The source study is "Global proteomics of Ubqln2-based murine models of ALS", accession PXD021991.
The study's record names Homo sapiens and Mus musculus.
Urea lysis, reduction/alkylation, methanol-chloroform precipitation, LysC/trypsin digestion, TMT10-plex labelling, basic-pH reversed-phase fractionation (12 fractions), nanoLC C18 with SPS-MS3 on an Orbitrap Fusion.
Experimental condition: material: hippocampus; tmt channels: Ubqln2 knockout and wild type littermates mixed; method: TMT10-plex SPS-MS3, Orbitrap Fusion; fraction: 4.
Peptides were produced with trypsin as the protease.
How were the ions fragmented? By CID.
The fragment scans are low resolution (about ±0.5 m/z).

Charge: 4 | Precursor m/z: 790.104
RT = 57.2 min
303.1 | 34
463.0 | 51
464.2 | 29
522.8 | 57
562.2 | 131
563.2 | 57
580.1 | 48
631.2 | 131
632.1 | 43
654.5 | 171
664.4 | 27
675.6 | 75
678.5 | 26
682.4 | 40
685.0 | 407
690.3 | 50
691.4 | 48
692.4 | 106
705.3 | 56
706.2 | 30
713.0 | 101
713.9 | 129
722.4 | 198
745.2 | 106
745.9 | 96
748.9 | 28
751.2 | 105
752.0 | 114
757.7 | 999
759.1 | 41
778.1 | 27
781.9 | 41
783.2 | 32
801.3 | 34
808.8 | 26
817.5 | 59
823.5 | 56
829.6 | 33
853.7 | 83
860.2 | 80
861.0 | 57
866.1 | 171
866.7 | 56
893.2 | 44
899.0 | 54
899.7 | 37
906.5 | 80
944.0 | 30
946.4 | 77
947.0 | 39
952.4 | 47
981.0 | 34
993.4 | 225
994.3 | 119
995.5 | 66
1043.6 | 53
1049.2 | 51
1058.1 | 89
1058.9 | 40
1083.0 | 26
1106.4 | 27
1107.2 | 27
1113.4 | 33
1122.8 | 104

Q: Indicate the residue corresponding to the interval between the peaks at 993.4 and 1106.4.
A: It works out to 113.0, which fits leucine or isoleucine (L/I) (residue mass 113.1).

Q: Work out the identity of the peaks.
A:
303.1,y3
463.0,y4
562.2,y5
563.2,y5 isotope
685.0,b16+++
690.3,y6
722.4,b17+++
801.3,b6
853.7,b13++
866.1,b21+++ or y15-H2O++
906.5,y8 or y24+++
944.0,y16++
993.4,y9
994.3,y9 isotope
1043.6,b8
1058.1,y18++
1083.0,b17++
1106.4,y10
1122.8,y19++

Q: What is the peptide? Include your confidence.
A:
1) [TMT6plex]-NPESGSIEVEHC[Carbamidomethyl]HGEC[Carbamidomethyl]ISDTQVC[Carbamidomethyl]GAR: secure, 99%

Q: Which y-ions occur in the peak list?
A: y3, y4, y5, y6, y9, y10, y16, y18 and y19.